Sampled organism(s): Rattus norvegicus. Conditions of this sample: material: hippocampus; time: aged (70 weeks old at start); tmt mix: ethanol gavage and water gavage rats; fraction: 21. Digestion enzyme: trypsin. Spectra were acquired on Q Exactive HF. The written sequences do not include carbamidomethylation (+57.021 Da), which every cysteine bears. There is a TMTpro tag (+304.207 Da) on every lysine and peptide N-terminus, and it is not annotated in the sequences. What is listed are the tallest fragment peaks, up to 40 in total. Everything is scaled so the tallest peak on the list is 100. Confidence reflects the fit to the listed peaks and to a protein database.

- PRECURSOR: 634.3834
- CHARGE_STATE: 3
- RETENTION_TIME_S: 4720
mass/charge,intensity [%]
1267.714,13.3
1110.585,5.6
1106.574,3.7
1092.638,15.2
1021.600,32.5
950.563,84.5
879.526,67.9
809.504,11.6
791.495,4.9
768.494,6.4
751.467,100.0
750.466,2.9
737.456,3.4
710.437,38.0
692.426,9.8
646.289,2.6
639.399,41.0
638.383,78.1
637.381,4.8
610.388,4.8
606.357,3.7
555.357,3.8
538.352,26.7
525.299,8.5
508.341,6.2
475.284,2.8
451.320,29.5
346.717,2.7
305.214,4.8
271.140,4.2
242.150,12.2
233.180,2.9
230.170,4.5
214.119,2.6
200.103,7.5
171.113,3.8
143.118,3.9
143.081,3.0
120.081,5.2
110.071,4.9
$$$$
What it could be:
* YGLIQAAAVATSK	0.99
PTMs: only the fixed ones
Monoisotopic mass: 1900.1279 Da
Precursor mass error: +0.3 ppm
Bond coverage: 11 of 12
Matched peaks:
- 143.081: internal-AA
- 143.118: internal-GL-CO
- 171.113: internal-GL
- 200.103: internal-QA
- 214.119: internal-AAA
- 242.150: internal-IQ
- 271.140: internal-QAA
- 305.214: intact tag
- 346.717: y4-H2O++
- 451.320: y1
- 525.299: b2
- 538.352: y2
- 610.388: a3
- 638.383: b3
- 639.399: y3
- 692.426: y4-H2O
- 710.437: y4
- 751.467: b4
- 791.495: y5-H2O
- 809.504: y5
- 879.526: b5
- 950.563: b6
- 1021.600: b7
- 1092.638: b8